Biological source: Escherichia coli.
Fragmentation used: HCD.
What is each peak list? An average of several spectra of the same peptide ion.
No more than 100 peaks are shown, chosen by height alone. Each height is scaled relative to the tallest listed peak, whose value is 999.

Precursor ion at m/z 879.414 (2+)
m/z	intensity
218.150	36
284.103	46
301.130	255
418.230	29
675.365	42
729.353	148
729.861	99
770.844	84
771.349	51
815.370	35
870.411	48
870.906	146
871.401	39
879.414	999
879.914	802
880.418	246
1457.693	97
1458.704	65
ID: YHPDRNQGDKEAEAK, probability 0.90
Modified residues: none
Cleavages seen: 4 of 14
Protein: Chaperone protein DnaJ (dnaJ, P08622)
Location: 32-46
Protein's organism: Escherichia coli
Order taken from the database: Y1-H2, P3-D9, K10-E11, A12-E13, A14-K15
Peaks accounted for: precursor^2 = 879.41; precursor^2 13C = 879.91; b2 = 301.13; precursor^2 13C2 = 880.42; y13^2 = 729.35; precursor-17^2 = 870.91; y13^2 13C = 729.86; y13 = 1457.69; b13^2 = 770.84; y13 13C = 1458.70; b13^2 13C = 771.35; precursor-18^2 = 870.41; y6 = 675.37; precursor-17^2 13C = 871.40; y2 = 218.15; y4 = 418.23